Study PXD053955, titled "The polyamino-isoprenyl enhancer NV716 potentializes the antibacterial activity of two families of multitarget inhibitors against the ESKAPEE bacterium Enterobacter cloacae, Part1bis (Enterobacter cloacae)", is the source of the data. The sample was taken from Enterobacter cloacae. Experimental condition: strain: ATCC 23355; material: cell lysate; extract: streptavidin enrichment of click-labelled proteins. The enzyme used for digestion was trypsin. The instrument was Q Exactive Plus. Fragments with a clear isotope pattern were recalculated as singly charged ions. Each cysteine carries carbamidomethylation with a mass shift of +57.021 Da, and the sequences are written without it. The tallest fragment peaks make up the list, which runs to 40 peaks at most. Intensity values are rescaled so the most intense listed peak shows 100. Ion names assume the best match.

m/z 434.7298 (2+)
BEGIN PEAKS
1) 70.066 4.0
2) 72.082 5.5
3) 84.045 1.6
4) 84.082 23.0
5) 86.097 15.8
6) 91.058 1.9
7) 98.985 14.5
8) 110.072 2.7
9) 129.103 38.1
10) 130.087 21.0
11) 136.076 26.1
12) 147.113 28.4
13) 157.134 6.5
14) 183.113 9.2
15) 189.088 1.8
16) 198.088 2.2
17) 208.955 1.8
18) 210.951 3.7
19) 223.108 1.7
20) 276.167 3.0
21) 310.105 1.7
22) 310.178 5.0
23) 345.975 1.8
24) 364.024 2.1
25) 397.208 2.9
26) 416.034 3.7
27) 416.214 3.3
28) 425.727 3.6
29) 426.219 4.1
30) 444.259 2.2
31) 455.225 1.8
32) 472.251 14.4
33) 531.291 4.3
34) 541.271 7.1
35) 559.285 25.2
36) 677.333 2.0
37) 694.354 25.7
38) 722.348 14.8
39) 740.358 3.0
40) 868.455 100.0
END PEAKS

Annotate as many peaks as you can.
  868.455 precursor
  129.103 y1-18
  147.113 y1
  136.076 immonium Y
  694.354 a6
  559.285 b5
  84.082 immonium K-17
  130.087 y1-17
  722.348 b6
  472.251 b4
  541.271 b5-18
  72.082 immonium V
  310.178 y2
  531.291 a5
  426.219 precursor-17^2
  425.727 precursor-18^2
  397.208 y3
  444.259 a4
  455.225 b4-17
  84.045 immonium E-18

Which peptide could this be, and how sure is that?
RSVESYK
Confidence in the match: fairly high, 90%
Other possibilities: none

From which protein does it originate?
Aerobic respiration control protein ArcA (arcA, A0A7H8UA46), residues 132 to 138.